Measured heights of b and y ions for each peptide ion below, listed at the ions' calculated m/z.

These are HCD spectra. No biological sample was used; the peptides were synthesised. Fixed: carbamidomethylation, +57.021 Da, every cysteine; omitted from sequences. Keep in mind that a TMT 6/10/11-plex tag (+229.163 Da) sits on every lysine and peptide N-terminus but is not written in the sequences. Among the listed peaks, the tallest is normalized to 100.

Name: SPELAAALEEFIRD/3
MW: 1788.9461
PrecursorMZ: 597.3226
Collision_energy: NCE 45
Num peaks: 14
290.146 19 y2+
317.202 32 b1+
403.230 11 y3+
543.298 100 b3+
550.298 21 y4+
656.382 99 b4+
679.341 25 y5+
727.419 60 b5+
798.456 29 b6+
808.384 32 y6+
869.493 17 b7+
921.468 13 y7+
992.505 11 y8+
1063.542 5 y9+

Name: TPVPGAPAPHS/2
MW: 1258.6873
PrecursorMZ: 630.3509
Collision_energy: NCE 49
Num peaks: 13
243.109 73 y2+
331.218 100 b1+
340.162 34 y3+
411.199 2 y4+
428.271 7 b2+
508.251 4 y5+
527.339 90 b3+
624.392 1 b4+
681.413 45 b5+
733.363 2 y8+
752.450 35 b6+
849.503 1 b7+
920.540 3 b8+

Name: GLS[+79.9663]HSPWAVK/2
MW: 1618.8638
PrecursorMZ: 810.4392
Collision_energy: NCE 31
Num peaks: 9
287.192 27 b1+
376.276 100 y1+
400.276 26 b2+
475.344 30 y2+
546.381 33 y3+
732.461 10 y4+
829.513 77 y5+
916.545 22 y6+
1053.604 9 y7+

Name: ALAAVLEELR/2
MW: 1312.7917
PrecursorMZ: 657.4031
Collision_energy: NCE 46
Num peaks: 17
175.119 82 y1+
288.203 35 y2+
301.207 56 b1+
414.291 32 b2+
417.246 17 y3+
485.328 55 b3+
546.288 6 y4+
556.366 100 b4+
655.434 66 b5+
659.372 7 y5+
758.441 5 y6+
768.518 18 b6+
829.478 7 y7+
897.561 9 b7+
900.515 10 y8+
1013.599 7 y9+
1026.603 2 b8+

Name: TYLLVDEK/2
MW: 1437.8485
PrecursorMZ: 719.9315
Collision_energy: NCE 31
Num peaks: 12
331.218 34 b1+
376.276 25 y1+
494.281 34 b2+
505.318 100 y2+
607.365 53 b3+
620.345 37 y3+
819.518 30 b5+
832.498 45 y5+
934.545 80 b6+
945.582 26 y6+
1063.587 14 b7+
1108.645 31 y7+